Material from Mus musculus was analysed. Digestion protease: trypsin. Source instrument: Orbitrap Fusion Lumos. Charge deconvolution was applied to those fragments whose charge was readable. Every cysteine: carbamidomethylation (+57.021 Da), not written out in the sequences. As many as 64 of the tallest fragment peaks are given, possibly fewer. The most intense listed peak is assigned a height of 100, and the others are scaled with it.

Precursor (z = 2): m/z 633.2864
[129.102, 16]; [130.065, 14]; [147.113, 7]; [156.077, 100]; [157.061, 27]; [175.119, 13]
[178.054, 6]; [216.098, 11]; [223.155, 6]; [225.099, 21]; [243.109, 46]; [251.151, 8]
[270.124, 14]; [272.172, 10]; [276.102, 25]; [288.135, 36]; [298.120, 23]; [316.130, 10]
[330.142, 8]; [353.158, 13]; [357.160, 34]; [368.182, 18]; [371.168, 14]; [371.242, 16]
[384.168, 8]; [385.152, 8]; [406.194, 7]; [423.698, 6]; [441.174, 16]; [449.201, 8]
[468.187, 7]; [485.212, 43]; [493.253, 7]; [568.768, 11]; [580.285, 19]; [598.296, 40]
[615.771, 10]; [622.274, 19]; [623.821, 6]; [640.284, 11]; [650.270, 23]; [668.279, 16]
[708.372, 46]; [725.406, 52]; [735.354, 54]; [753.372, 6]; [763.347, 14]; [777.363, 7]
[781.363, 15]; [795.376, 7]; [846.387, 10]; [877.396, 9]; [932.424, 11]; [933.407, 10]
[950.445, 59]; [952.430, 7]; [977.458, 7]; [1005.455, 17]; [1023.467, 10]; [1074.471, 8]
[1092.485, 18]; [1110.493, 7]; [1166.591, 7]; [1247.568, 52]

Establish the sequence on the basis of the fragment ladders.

The precursor at m/z 633.2864 with charge 2+ has a neutral mass of 1264.558 Da.

y ladder as read from the C-terminus, with water plus a proton (19.018) as the base:
y1 156.077: +137.059 = H
y2 243.109: +87.032 = S
y(n) 371.168: +128.059 = a gap that fits Q, or A + G (order open)
y(n) 485.212: +114.044 = N
y(n) 598.296: +113.084 = L/I
y(n) 735.354: +137.058 = H
y(n) 950.445: +215.091 = a gap that fits N + T, or Q + S (order open)
The whole peptide (MH+) lies 315.12 above the last y ion, matching a gap that fits E + W (order open)

The b-ion series, read from the N-terminus, with a start of 1.007 (one proton):
b2 316.130: +315.123 = a gap that fits E + W (order open)
b(n) 668.279: +352.149 = a gap, left open
b(n) 781.363: +113.084 = L/I
b(n) 952.430: +171.067 = a gap that fits G + N (order open)
b(n) 1023.467: +71.037 = A
b(n) 1110.493: +87.026 = S
From the last b ion up to MH+ less water: 137.06 = H

Across the two ladders, b 952.430 to the complement of y 371.168: 57.03 = G

Result: [315.123][215.091]HLNGASH, incomplete where a mass is shown. Read L as L or I.

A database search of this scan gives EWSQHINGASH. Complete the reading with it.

Gap 315.123 -> EW (315.122)
Gap 215.091 -> SQ (215.091)
Its calculated mass is 1264.558 Da, and the precursor gives 1264.558.

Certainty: high
Assigned peaks: 156.08 [y1], 216.10 [int. SQ], 223.16 [int. HI-CO], 225.10 [y2-H2O], 243.11 [y2], 251.15 [int. HI], 288.14 [a2], 298.12 [b2-H2O], 316.13 [b2], 330.14 [int. NGAS], 353.16 [y4-H2O], 368.18 [y7^2+], 371.17 [y4], 385.15 [b3-H2O], 423.70 [y8-NH3^2+], 468.19 [y5-NH3], 485.21 [y5], 493.25 [int. QHIN], 568.77 [y10^2+], 580.29 [y6-H2O], 598.30 [y6], 640.28 [a5], 650.27 [b5-H2O], 668.28 [b5], 735.35 [y7], 753.37 [a6], 763.35 [b6-H2O], 781.36 [b6], 846.39 [y8-NH3], 877.40 [b7-H2O], 950.45 [y9], 952.43 [b8], 1005.46 [b9-H2O], 1023.47 [b9], 1092.49 [b10-H2O], 1110.49 [b10]